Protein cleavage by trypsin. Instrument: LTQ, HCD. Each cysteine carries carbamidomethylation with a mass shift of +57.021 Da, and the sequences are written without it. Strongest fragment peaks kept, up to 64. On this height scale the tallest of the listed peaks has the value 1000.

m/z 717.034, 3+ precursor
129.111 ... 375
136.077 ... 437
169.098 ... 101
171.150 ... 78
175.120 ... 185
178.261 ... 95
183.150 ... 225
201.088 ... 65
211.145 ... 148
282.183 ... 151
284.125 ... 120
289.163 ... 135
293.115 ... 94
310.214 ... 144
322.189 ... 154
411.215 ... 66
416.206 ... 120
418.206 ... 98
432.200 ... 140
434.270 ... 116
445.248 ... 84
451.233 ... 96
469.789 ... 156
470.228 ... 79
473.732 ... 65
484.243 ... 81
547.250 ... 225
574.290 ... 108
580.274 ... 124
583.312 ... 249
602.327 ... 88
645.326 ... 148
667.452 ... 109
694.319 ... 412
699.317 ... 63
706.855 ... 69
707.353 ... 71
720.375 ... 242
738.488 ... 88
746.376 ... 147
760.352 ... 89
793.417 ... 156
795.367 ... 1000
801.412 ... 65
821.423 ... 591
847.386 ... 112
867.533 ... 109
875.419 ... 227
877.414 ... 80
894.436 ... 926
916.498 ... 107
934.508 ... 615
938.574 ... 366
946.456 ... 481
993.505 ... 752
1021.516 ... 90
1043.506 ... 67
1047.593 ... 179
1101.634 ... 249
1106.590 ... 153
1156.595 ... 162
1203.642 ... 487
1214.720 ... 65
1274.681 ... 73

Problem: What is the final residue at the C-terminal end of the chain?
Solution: Arginine [R].

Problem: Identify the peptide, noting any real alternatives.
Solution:
- VSDPALYEAPIVVTNEEFR 0.99

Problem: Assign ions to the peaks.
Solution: imm. Y = 136.08; b2-H2O = 169.10; y1 = 175.12; int PI-CO = 183.15; int EA = 201.09; int PI = 211.15; int PAL = 282.18; b3-H2O = 284.13; int YE = 293.12; int PIV = 310.21; y2 = 322.19; int PALY = 445.25; y3 = 451.23; b5 = 470.23; int PALYE = 574.29; y4 = 580.27; b6 = 583.31; y10 2+ = 602.33; int PALYEA = 645.33; y5 = 694.32; b7 = 746.38; y6 = 795.37; b8 = 875.42; y7-NH3 = 877.41; y7 = 894.44; b9 = 946.46; y8 = 993.51; b10 = 1043.51; y9 = 1106.59; b11 = 1156.60; y10 = 1203.64; y11 = 1274.68

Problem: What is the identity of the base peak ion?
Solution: The ion y6 gives the peak at m/z 795.367; it corresponds to the last 6 residues (TNEEFR), charge 1+.

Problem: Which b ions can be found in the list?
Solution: b5, b6, b7, b8, b9, b10 and b11.